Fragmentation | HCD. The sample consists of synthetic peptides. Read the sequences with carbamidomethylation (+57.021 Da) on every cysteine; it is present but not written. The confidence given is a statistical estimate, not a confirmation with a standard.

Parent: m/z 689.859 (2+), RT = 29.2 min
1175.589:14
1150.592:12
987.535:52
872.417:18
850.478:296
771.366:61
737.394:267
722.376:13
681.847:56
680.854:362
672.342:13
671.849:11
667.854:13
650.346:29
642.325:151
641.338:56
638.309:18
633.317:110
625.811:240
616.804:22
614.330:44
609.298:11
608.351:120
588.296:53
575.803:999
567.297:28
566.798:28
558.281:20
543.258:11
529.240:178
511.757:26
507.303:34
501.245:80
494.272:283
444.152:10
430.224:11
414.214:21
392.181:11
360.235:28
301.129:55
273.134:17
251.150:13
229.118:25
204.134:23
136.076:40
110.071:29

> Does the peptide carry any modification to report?
No modification to report.

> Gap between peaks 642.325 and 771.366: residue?
The observed gap, 129.041, agrees with the residue mass of glutamate (E), 129.043.

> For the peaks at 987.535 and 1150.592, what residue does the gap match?
The difference is 163.057, which corresponds to tyrosine (Y), residue mass 163.063.

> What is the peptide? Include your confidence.
LDYHLETFRGK (prob. 99%)

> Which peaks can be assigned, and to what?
{"y2 +GK": 204.134, "y3 +R": 360.235, "y4 +F": 507.303, "y5 +T": 608.351, "y6 +E": 737.394, "y7 +L": 850.478, "y8 +H": 987.535, "y8^2+": 494.272, "y9 +Y": 1150.592, "y9^2+": 575.803, "y10^2+ +D": 633.317, "b2 +LD": 229.118, "b3 +Y": 392.181, "b4 +H": 529.240, "b5 +L": 642.325, "b6 +E": 771.366, "b7 +T": 872.417, "b9 +FR": 1175.589, "b9^2+": 588.296, "b10^2+ +G": 616.804, "y9-H2O^2+": 566.798, "b8-H2O^2+": 501.245, "a5": 614.330, "precursor-H2O^2+": 680.854, "int(HL)": 251.150, "int(YH-CO)": 273.134, "int(YH)": 301.129, "int(YHL)": 414.214, "int(YHLE)": 543.258, "immonium H": 110.071, "immonium Y": 136.076, "y9-H2O^2+ isotope": 567.297}

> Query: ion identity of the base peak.
The peak at m/z 575.803 is the ion y9^2+, which here means the last 9 residues (YHLETFRGK), charge 2+.

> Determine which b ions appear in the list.
b2, b3, b4, b5, b6, b7, b9 and b10.

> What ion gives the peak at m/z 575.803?
m/z 575.803 is due to y9^2+, that is, the last 9 residues (YHLETFRGK), charge 2+.